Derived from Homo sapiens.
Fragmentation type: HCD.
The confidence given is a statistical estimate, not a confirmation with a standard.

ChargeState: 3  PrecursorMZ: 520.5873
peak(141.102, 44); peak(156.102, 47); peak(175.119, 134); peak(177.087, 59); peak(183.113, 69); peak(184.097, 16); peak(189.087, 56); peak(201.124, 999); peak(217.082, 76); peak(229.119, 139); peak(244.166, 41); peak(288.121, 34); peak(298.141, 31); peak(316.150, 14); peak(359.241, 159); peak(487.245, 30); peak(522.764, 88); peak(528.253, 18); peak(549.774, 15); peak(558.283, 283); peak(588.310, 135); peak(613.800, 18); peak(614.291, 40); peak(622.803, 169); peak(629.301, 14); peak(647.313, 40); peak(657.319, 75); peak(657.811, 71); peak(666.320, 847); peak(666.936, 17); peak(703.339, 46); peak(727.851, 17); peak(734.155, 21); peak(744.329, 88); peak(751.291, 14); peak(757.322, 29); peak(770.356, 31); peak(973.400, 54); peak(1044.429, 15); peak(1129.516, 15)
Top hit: DLSEAANRN[Deamidated]NDALR
Confidence in the match: 90%
Runners-up: DLSEAANRNN[Deamidated]DALR (5%)
Calculated mass: 1558.7336 Da
Precursor error: +4.2 ppm
Matched intensity: 84%
Protein: Vimentin (VIM, P08670)
Residues: 297-310
Precursor neutral mass: 1558.740 Da
Ions assigned, assuming the first:
peak(141.102, 44) ?; peak(156.102, 47) ?; peak(175.119, 134) y1; peak(177.087, 59) ?; peak(183.113, 69) ?; peak(184.097, 16) ?; peak(189.087, 56) internal SE-CO; peak(201.124, 999) a2; peak(217.082, 76) internal SE; peak(229.119, 139) b2; peak(244.166, 41) ?; peak(288.121, 34) internal SEA; peak(298.141, 31) b3-H2O; peak(316.150, 14) b3; peak(359.241, 159) y3; peak(487.245, 30) y8²⁺; peak(522.764, 88) y9²⁺; peak(528.253, 18) ?; peak(549.774, 15) y10-NH3²⁺; peak(558.283, 283) y10²⁺; peak(588.310, 135) y5; peak(613.800, 18) y11-H2O²⁺; peak(614.291, 40) y11-NH3²⁺; peak(622.803, 169) y11²⁺; peak(629.301, 14) ?; peak(647.313, 40) ?; peak(657.319, 75) y12-H2O²⁺; peak(657.811, 71) y12-NH3²⁺; peak(666.320, 847) y12²⁺; peak(666.936, 17) ?; peak(703.339, 46) y6; peak(727.851, 17) ?; peak(734.155, 21) ?; peak(744.329, 88) ?; peak(751.291, 14) ?; peak(757.322, 29) ?; peak(770.356, 31) ?; peak(973.400, 54) ?; peak(1044.429, 15) ?; peak(1129.516, 15) ?